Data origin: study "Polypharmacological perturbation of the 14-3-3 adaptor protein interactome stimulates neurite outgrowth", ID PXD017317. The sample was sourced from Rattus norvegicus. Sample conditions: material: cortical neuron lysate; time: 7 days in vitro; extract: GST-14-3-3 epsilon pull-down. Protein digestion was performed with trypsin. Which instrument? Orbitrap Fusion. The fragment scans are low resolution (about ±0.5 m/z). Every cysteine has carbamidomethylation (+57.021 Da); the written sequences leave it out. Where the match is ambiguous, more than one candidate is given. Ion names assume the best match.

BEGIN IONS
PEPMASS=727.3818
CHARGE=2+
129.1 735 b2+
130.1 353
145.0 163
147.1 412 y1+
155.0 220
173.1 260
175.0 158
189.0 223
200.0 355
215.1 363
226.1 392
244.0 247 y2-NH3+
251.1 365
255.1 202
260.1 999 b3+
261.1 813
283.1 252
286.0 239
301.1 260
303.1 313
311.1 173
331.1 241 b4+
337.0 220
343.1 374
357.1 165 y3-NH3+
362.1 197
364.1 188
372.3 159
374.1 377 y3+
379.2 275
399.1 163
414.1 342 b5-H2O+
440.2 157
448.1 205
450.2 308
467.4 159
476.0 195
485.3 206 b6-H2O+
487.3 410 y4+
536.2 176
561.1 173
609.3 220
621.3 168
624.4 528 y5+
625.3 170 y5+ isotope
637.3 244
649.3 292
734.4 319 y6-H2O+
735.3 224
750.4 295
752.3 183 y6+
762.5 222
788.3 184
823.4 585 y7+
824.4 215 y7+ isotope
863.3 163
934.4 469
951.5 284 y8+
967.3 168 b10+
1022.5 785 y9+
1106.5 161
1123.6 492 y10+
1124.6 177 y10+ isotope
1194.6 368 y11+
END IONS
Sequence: AGMATAQAQHLLNK
ID confidence: almost certain
PTMs: none | Chemical formula: C61H104N20O19S | Bond coverage: 11 of 13 | Source protein: Glutathione S-transferase kappa 1 (Gstk1, P24473) | Measured neutral mass: 1452.749 Da